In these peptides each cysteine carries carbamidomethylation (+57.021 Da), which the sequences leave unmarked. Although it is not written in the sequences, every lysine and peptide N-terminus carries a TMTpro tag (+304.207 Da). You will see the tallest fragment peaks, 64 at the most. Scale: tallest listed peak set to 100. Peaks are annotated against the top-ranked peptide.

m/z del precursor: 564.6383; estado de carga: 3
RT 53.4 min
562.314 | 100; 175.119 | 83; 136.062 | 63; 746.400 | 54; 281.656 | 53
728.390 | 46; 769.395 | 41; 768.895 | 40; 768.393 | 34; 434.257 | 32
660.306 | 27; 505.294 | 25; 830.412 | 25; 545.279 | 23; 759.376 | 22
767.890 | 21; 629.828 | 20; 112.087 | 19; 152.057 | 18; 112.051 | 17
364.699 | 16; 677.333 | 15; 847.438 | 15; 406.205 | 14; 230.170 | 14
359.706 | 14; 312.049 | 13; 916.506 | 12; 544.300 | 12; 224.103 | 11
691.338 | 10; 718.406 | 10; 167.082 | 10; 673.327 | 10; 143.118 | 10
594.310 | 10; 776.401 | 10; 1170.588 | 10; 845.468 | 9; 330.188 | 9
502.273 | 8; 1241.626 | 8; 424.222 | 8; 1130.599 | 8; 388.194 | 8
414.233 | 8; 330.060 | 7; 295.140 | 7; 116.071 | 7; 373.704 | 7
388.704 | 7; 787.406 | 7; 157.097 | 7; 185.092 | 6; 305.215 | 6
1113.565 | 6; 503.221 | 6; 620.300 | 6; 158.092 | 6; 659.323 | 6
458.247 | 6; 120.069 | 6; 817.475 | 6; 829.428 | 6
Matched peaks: 112.09 is R-17 immonium | 157.10 is int(PS-28) | 158.09 is y1-17 | 167.08 is int(PS-18) | 175.12 is y1 | 185.09 is int(PS) | 281.66 is y5^2 | 305.22 is whole tag | 388.19 is int(SSGR) | 388.70 is y7^2 | 424.22 is y8^2 | 434.26 is b1 | 458.25 is y4-17 | 505.29 is b2 | 544.30 is b3-18 | 545.28 is y5-17 | 562.31 is b3 | 594.31 is y12^2 | 629.83 is y13^2 | 659.32 is y6-18 | 660.31 is y6-17 | 677.33 is y6 | 718.41 is a5 | 728.39 is b5-18 | 746.40 is b5 | 759.38 is y7-17 | 776.40 is y7 | 817.48 is a6 | 829.43 is y8-18 | 830.41 is y8-17 | 845.47 is b6 | 847.44 is y8 | 916.51 is b7 | 1113.57 is y11-17 | 1130.60 is b9 | 1170.59 is y12-17 | 1241.63 is y13-17
Likeliest peptide: EAGPSVAVDSSGRR
Probability: 99%
Theoretical neutral mass: 1690.8923 Da
Intensity explained: 63%
From protein: Plakophilin-2 (PKP2, Q99959)
Species: Homo sapiens
Neutral mass: 1690.893 Da
Residues the ladder does not order: P4-S5, S10-R13

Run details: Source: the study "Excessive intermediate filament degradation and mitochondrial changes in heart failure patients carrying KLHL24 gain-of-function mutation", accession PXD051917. The sample was taken from Homo sapiens. Proteins were proteolysed with trypsin. Setup: Orbitrap Exploris 480, HCD.